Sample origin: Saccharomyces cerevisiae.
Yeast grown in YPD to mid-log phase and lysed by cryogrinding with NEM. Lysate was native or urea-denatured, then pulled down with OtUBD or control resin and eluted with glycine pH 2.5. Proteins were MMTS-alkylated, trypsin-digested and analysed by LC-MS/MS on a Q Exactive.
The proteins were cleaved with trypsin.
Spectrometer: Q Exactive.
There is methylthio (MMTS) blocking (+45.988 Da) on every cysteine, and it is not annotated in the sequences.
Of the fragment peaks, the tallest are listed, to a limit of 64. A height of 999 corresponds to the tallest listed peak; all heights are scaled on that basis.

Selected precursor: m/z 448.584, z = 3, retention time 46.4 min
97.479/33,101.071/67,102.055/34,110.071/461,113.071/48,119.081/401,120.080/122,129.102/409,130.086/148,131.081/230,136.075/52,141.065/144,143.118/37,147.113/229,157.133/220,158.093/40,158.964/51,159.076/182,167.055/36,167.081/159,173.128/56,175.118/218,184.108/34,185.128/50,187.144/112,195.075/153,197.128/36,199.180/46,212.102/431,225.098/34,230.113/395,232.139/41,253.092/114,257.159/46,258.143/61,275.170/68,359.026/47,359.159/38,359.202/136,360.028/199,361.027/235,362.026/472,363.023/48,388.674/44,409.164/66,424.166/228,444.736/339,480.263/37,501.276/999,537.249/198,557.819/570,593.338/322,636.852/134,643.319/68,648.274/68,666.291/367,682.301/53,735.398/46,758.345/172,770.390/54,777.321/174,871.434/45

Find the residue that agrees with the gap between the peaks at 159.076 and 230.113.
The gap comes to 71.037. The residue that fits is alanine (A), residue mass 71.037.

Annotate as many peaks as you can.
y1 +R	175.118
y3 +PS	359.202
y8^2	444.736
y9^2 +L	501.276
y10^2 +I	557.819
y11^2 +A	593.338
y12^2 +S	636.852
b2 +AS	159.076
b3 +A	230.113
y1-NH3	158.093
y7-NH3	770.390
y8-NH3	871.434
b2-H2O	141.065
b3-H2O	212.102
a2	131.081
internal AI-CO	157.133
internal AI	185.128

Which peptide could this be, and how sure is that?
ASAILTSNARPSR (very strong)

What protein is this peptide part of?
Magnesium transporter ALR1 (ALR1, Q08269), residues 112 to 124.

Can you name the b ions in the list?
b2 and b3.

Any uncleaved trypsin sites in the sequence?
It has none.